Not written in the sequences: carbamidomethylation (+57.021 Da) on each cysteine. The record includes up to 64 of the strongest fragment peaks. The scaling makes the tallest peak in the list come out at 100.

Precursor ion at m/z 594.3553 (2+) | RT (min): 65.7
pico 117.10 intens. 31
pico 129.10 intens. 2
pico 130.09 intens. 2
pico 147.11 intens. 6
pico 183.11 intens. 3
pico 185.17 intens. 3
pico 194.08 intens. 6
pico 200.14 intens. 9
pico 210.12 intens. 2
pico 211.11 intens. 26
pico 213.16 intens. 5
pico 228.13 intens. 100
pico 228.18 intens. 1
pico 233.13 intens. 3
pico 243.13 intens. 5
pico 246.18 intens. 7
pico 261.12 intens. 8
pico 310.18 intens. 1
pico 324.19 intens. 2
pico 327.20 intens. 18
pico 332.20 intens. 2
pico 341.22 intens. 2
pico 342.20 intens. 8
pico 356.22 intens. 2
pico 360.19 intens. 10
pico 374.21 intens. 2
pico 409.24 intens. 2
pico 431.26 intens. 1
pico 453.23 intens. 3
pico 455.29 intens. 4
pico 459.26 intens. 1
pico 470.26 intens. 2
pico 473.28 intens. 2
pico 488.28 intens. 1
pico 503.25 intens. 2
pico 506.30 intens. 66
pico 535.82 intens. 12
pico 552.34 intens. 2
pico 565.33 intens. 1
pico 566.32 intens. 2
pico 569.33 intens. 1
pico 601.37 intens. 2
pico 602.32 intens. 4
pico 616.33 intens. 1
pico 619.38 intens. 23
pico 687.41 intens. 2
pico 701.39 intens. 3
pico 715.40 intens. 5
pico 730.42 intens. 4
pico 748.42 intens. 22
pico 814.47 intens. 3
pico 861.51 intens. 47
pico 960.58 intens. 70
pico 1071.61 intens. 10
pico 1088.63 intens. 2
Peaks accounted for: y1 (147.11) | y2 (246.18) | y3 (409.24) | y4 (506.30) | y5 (619.38) | y6 (748.42) | y7 (861.51) | y7++ (431.26) | y8 (960.58) | y9 (1088.63) | b2 (228.13) | b3 (327.20) | b5 (569.33) | y1-H2O (129.10) | y1-NH3 (130.09) | y4-H2O (488.28) | y6-H2O (730.42) | y9-NH3 (1071.61) | y9-H2O++ (535.82) | b2-H2O (210.12) | b2-NH3 (211.11) | b3-NH3 (310.18) | a2 (200.14) | VL-CO internal (185.17) | VL internal (213.16) | PY-CO internal (233.13) | LE internal (243.13) | PY internal (261.12) | VLE-H2O internal (324.19) | QVL internal (341.22) | VLE internal (342.20) | LEL internal (356.22) | PYV internal (360.19) | LPY internal (374.21) | VLEL internal (455.29) | QVLE internal (470.26) | LPYV internal (473.28) | ELPY internal (503.25)
Likeliest peptide: VQVLELPYVK
Confidence in the match: 99%
Calculated monoisotopic mass: 1186.6962 Da
Precursor mass error: -0.1 ppm
Share of listed intensity explained: 87%
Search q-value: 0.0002
Source protein: Leukocyte elastase inhibitor isoform X1 (serpinb1, A0AC58I2K6)
Protein positions: 214-223
Protein's organism: Danio rerio
Precursor neutral mass: 1186.696 Da
Order taken from the database: none

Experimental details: Species: Danio rerio. The proteins had been digested by trypsin. Measured on Q Exactive HF (HCD).